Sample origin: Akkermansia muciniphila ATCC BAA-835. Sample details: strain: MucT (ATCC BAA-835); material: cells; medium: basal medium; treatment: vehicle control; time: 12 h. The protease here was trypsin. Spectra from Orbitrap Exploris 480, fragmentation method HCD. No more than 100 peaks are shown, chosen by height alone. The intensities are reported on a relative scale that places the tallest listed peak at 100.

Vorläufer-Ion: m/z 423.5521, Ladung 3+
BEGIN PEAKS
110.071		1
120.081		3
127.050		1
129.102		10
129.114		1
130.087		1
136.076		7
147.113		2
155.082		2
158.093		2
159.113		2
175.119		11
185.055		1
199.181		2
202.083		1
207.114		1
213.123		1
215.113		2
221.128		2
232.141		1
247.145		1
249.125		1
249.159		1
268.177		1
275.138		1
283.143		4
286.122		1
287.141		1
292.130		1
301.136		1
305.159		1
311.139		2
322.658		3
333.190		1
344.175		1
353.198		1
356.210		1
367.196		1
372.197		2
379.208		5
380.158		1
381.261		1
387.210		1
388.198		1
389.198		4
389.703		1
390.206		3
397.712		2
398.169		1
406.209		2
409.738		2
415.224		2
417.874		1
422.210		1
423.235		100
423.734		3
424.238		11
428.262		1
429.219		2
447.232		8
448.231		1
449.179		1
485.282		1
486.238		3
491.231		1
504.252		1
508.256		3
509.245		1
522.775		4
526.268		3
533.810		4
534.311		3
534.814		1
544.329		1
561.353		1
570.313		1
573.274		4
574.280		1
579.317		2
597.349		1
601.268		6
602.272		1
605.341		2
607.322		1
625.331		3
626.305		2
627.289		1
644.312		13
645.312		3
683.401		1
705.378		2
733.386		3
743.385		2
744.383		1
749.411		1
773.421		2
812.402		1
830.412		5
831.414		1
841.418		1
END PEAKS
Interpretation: unidentified